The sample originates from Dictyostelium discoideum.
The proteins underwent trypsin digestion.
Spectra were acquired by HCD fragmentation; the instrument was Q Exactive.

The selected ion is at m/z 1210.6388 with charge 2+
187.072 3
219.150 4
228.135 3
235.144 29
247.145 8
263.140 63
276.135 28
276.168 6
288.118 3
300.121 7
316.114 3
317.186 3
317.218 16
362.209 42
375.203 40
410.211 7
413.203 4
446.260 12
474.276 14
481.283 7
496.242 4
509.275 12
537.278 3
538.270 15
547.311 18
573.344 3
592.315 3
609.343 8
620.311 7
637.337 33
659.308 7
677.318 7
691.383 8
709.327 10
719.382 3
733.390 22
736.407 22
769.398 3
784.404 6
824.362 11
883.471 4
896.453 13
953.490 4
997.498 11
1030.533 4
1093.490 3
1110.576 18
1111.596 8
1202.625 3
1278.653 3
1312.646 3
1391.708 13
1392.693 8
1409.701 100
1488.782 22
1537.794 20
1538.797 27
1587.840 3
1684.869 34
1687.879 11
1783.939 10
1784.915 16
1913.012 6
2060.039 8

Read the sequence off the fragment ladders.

Neutral precursor mass: 2419.263 Da, from m/z 1210.6388 at charge 2+.

y ions: C-terminus first, starting mass water plus a proton (19.018):
y(n) 317.218: +298.200 = a gap that this step does not resolve
y(n) 446.260: +129.042 = E
y(n) 547.311: +101.051 = T
y(n) 733.390: +186.079 = W
y(n) 896.453: +163.063 = Y
y(n) 997.498: +101.045 = T
y(n) 1110.576: +113.078 = L/I
y(n) 1312.646: +202.070 = a gap consistent with A + M, or C + V, or D + S
y(n) 1409.701: +97.055 = P
y(n) 1537.794: +128.093 = K
y(n) 1684.869: +147.075 = F
y(n) 1783.939: +99.070 = V
The gap from the last y ion to the whole peptide (MH+) is 636.33, which corresponds to a gap that this step does not resolve

Stepping through the b ions from the N-terminus, beginning from a proton (1.007):
b2 263.140: +262.133 = a gap consistent with V + Y
b3 362.209: +99.069 = V
b4 509.275: +147.066 = F
b5 637.337: +128.062 = Q
b6 736.407: +99.070 = V
b7 883.471: +147.064 = F
b(n) 1687.879: +804.408 = a gap that this step does not resolve

Partial sequence: [262.133 Da]VFQVFKP[202.070 Da]LTYWTE[298.200 Da]. L is written for L/I.

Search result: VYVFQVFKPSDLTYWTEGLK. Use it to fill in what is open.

VY weighs 262.132, for the gap of 262.133.
SD weighs 202.059, for the gap of 202.070.
GLK weighs 298.200, for the gap of 298.200.
Peptide mass: 2419.246 Da (calculated).

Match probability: 0.99
Peak assignments:
ion	m/z
internal-EG	187.072
internal-VF-CO	219.150
internal-QV	228.135
a2	235.144
internal-VF	247.145
b2	263.140
internal-FQ	276.135
internal-TEG	288.118
internal-PSD	300.121
y3	317.218
b3	362.209
internal-VFQ	375.203
internal-YVF	410.211
internal-PSDL	413.203
y4	446.260
internal-VFQV	474.276
a4	481.283
b4	509.275
internal-YVFQ	538.270
y5	547.311
a5	609.343
b5-NH3	620.311
b5	637.337
internal-PSDLTY	677.318
b6-NH3	719.382
y6	733.390
b6	736.407
y13^2+	769.398
b7	883.471
y7	896.453
y8	997.498
y9	1110.576
y11	1312.646
y12-H2O	1391.708
y12	1409.701
y13	1537.794
y13 M+1	1538.797
y14	1684.869
b14	1687.879
y15	1783.939